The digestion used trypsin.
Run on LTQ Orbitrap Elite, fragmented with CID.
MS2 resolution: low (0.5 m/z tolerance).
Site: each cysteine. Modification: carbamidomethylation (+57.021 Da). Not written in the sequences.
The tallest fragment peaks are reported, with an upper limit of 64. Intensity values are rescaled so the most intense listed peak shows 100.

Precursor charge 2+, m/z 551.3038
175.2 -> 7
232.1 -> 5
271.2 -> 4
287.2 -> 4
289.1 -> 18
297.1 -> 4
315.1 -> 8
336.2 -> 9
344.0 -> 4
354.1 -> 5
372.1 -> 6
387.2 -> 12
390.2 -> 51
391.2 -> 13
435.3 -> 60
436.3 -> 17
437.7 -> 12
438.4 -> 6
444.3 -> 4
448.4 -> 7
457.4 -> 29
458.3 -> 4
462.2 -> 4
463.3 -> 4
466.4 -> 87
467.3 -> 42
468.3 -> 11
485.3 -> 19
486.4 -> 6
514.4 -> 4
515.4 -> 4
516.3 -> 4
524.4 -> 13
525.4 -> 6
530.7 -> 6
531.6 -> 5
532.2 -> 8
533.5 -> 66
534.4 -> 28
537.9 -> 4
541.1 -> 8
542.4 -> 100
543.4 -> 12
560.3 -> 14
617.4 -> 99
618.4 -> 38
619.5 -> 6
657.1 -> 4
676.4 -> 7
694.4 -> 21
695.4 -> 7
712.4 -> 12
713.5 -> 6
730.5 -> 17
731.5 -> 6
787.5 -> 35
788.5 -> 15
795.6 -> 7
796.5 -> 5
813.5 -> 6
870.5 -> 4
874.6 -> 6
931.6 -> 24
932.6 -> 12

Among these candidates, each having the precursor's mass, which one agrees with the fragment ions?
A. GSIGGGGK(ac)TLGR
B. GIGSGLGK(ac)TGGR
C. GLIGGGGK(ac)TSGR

B fits best. Per candidate, the matched b and y ions number 9 for A, 20 for B and 6 for C.

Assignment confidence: 0.99
Annotated peaks: y1+ at 175.2, y2+ at 232.1, y3-H2O+ at 271.2, a4+ at 287.2, y3+ at 289.1, b4-H2O+ at 297.1, b4+ at 315.1, y4+ at 390.2, y4+ 13C at 391.2, y10-H2O++ or a6+ at 457.4, y10++ at 466.4, b6+ at 485.3, b6+ 13C at 486.4, p-H2O++ at 542.4, y5+ at 560.3, y6+ at 617.4, y6+ 13C at 618.4, b8-H2O+ at 694.4, b8+ at 712.4, y7+ at 730.5, y7+ 13C at 731.5, y8+ at 787.5, y8+ 13C at 788.5, b9-H2O+ at 795.6, b9+ at 813.5, b10+ at 870.5, y9+ at 874.6, y10+ at 931.6, y10+ 13C at 932.6